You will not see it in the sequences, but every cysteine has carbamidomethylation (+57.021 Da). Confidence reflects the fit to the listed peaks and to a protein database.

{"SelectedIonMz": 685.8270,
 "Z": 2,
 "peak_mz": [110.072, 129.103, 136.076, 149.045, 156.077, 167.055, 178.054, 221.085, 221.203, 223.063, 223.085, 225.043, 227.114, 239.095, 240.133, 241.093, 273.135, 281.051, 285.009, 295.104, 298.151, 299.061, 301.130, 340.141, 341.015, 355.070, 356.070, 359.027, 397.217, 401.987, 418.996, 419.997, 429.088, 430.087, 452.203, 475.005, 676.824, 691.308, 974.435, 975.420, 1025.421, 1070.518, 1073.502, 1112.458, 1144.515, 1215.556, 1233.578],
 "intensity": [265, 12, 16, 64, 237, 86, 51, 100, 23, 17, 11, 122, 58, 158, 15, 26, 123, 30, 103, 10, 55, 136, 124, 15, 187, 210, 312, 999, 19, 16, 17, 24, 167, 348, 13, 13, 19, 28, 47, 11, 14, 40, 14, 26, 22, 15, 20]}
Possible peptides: {"HYGGTTTNAAVAAH": 0.99}
Molecular formula: C58H87N19O20; Theoretical neutral mass: 1369.6375 Da; Precursor error: +1.4 ppm; Share of listed intensity explained: 24%; Precursor neutral mass: 1369.639 Da; Stretches of unproven order: G3-A9
Identified fragments: 110.072: immonium H, 136.076: immonium Y, 156.077: y1, 227.114: y2, 273.135: a2, 298.151: y3, 301.130: b2, 340.141: b3-H2O, 397.217: y4, 452.203: b9(2+), 676.824: parent-H2O(2+), 974.435: b10, 1070.518: y12, 1073.502: b11, 1215.556: b13, 1233.578: y13

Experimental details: Proteins were digested with trypsin. The mass spectrometer used for acquisition was Orbitrap Fusion. Peaks come from MaxQuant's processed lists, in which most multiply charged fragments are given as 1+.